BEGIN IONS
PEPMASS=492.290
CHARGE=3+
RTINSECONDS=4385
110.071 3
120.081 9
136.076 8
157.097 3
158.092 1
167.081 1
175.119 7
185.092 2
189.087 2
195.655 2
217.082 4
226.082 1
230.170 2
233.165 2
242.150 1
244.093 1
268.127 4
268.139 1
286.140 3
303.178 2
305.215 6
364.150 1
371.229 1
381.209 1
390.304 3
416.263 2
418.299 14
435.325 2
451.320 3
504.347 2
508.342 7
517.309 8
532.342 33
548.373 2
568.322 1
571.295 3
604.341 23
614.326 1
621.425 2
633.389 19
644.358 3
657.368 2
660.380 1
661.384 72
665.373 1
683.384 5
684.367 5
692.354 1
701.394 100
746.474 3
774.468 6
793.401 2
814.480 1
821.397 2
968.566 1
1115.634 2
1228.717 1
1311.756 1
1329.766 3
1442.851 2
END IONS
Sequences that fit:
1) [+304.2071]-LNELPSTLQR (confidence 99%)
Modified residues: a TMTpro tag on the N-terminus | Chemical formula: C58[13C]7H112N16[15N]2O20 | Calculated monoisotopic mass: 1473.8476 Da | Backbone bonds with an ion: 9 of 9 | Taxon: Rattus norvegicus | Precursor neutral mass: 1473.848 Da | Order not fixed by the main ion series: none
Peaks accounted for:
ion	m/z
int(PS-CO)	157.10
y1-NH3	158.09
int(PS-H2O)	167.08
y1	175.12
int(PS)	185.09
int(ST)	189.09
int(NE-H2O)	226.08
int(LQ)	242.15
int(NE)	244.09
int(PST-H2O)	268.13
int(PST)	286.14
y2	303.18
cleaved tag	305.22
a1	390.30
y3	416.26
b1	418.30
a2	504.35
y4	517.31
b2	532.34
y5	604.34
a3	633.39
b3-NH3	644.36
b3	661.38
y6-H2O	683.38
y6-NH3	684.37
y6	701.39
a4	746.47
b4	774.47
y7	814.48

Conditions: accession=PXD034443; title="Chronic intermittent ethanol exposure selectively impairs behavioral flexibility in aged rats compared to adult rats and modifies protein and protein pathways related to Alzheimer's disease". Taxon: Rattus norvegicus. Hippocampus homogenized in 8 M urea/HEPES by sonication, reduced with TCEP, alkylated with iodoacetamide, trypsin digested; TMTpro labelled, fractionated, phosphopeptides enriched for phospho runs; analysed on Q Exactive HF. Recorded for this sample: material: hippocampus; time: young adult (8 weeks old at start); tmt mix: ethanol gavage and water gavage rats; fraction: 4. The peptides result from digestion with trypsin. The instrument was Q Exactive HF.